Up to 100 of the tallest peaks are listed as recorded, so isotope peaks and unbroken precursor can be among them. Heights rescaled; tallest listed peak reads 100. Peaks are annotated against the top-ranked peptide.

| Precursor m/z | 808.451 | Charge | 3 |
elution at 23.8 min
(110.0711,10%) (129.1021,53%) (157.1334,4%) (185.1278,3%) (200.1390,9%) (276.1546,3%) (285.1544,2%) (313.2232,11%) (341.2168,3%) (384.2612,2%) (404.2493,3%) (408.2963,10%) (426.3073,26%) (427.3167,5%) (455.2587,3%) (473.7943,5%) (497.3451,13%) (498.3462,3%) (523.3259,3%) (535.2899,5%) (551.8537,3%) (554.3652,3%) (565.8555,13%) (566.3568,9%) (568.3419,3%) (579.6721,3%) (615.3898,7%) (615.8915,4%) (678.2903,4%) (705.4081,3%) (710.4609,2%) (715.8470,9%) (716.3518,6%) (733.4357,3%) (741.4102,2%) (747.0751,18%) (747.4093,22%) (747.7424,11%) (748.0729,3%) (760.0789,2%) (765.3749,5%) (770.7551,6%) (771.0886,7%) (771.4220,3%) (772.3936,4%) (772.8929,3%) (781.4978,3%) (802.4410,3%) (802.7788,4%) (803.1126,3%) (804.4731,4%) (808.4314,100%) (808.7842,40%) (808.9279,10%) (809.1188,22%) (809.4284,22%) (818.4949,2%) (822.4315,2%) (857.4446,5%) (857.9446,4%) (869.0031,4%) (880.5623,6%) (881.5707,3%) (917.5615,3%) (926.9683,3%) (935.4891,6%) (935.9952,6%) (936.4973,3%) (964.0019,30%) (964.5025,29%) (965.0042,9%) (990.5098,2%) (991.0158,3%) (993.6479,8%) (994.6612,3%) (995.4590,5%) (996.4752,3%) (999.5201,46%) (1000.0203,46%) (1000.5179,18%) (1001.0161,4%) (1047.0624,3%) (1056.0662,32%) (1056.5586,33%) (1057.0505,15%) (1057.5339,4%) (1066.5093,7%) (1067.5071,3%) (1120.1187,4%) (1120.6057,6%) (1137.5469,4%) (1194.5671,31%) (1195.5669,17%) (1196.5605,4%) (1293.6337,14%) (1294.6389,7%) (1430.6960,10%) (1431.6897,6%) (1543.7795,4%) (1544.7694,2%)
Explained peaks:
- y_2 +EK, 276.1546
- y_3 +K, 404.2493
- y_4 +M, 535.2899
- y_6 +TE, 765.3749
- y_8 +TE, 995.4590
- y_9 +A, 1066.5093
- y_10 +A, 1137.5469
- y_11 +G, 1194.5671
- y_12 +V, 1293.6337
- y_13 +H, 1430.6960
- y_13(2+), 715.8470
- y_14 +I, 1543.7795
- y_14(2+), 772.3936
- y_16(2+) +AV, 857.4446
- y_18(2+) +GV, 935.4891
- y_19(2+) +G, 964.0019
- y_20(2+) +A, 999.5201
- y_21(2+) +L, 1056.0662
- y_22(2+) +K, 1120.1187
- y_22(3+), 747.0751
- y_23(3+) +A, 770.7551
- b_2 +LA, 185.1278
- b_3 +K, 313.2232
- b_4 +L, 426.3073
- b_5 +A, 497.3451
- b_6 +G, 554.3652
- b_8 +GV, 710.4609
- b_9 +A, 781.4978
- b_10 +V, 880.5623
- b_11 +I, 993.6479
- b_12(2+) +H, 565.8555
- b_13(2+) +V, 615.3898
- y_1-H2O, 129.1021
- y_18-NH3(2+), 926.9683
- y_20-H2O(2+), 990.5098
- y_21-H2O(2+), 1047.0624
- b_4-H2O, 408.2963
- a_2, 157.1334
- p-H2O(3+), 802.4410
- int AK, 200.1390
- int AGGV, 285.1544
- int AKLA, 384.2612
- immonium H, 110.0711
- b_5 M+1, 498.3462
- b_12(2+) M+1, 566.3568
- b_13(2+) M+1, 615.8915
- y_13(2+) M+1, 716.3518
- y_22(3+) M+1, 747.4093
- y_22(3+) M+2, 747.7424
- y_22(3+) M+3, 748.0729
- y_23(3+) M+1, 771.0886
- y_23(3+) M+2, 771.4220
- y_14(2+) M+1, 772.8929
- p-H2O(3+) M+1, 802.7788
- p-H2O(3+) M+2, 803.1126
- y_16(2+) M+1, 857.9446
- b_10 M+1, 881.5707
- y_18(2+) M+1, 935.9952
- y_18(2+) M+2, 936.4973
- y_19(2+) M+1, 964.5025
- y_19(2+) M+2, 965.0042
- y_20-H2O(2+) M+1, 991.0158
- y_20(2+) M+1, 1000.0203
- y_20(2+) M+2, 1000.5179
- y_20(2+) M+3, 1001.0161
- y_21(2+) M+1, 1056.5586
- y_9 M+1, 1067.5071
- y_11 M+1, 1195.5669
- y_11 M+2, 1196.5605
- y_12 M+1, 1294.6389
- y_13 M+1, 1431.6897
Best match: LAKLAGGVAVIHVGAATETEMKEK 99%
Mods: none; Explained intensity: 72%; Bond coverage: 19 of 23; Protein: Chaperonin GroEL (groEL, B2UKV8); Position in protein: 368-391; Protein's organism: Akkermansia muciniphila; Measured neutral mass: 2422.331 Da; Residues whose order the peaks leave open: G7-V8, T17-E18, T19-E20, E23-K24

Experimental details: Sample origin: Akkermansia muciniphila ATCC BAA-835. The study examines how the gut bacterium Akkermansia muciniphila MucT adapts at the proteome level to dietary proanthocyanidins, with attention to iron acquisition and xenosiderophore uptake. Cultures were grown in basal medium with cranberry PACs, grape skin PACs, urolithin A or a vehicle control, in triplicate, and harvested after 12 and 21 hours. The protein sample was treated with trypsin for digestion. Measured on Orbitrap Exploris 480 (HCD).